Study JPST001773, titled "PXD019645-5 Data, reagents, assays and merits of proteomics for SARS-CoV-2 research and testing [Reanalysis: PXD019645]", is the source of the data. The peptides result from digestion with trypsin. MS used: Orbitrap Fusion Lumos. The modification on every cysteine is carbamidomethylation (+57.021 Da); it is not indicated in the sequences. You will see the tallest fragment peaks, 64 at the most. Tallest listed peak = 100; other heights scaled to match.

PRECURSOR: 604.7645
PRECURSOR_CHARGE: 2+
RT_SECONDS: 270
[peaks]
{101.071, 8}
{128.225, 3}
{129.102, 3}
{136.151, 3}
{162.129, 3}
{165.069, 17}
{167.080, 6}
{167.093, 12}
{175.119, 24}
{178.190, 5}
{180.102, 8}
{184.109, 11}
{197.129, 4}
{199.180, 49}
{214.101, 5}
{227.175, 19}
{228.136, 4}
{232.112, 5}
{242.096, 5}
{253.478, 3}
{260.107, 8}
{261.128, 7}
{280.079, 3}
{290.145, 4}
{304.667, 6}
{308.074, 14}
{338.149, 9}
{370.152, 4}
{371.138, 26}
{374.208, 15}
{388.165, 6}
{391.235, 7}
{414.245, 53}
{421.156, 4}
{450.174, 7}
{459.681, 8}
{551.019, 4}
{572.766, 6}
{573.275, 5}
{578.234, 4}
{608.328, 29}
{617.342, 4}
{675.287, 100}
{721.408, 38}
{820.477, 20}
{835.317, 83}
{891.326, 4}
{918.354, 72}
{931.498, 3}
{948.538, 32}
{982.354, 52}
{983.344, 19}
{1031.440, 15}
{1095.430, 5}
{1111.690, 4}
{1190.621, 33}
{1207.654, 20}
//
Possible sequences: {"IIM[Oxidation]CPQCDR": "about even", "ILM[Oxidation]CPQCDR": "about even"}
Measured neutral mass: 1207.514 Da
Annotation, taking the likeliest candidate: 101.07 = imm Q, 175.12 = y1, 199.18 = a2, 227.18 = b2, 290.15 = y2, 338.15 = y5 2+, 374.21 = b3, 421.16 = internal IM[Oxidation]C, 450.17 = y3, 572.77 = precursor-CH4SO 2+, 578.23 = y4, 675.29 = y5, 835.32 = y6, 918.35 = y7-CH4SO, 982.35 = y7, 1031.44 = y8-CH4SO, 1095.43 = y8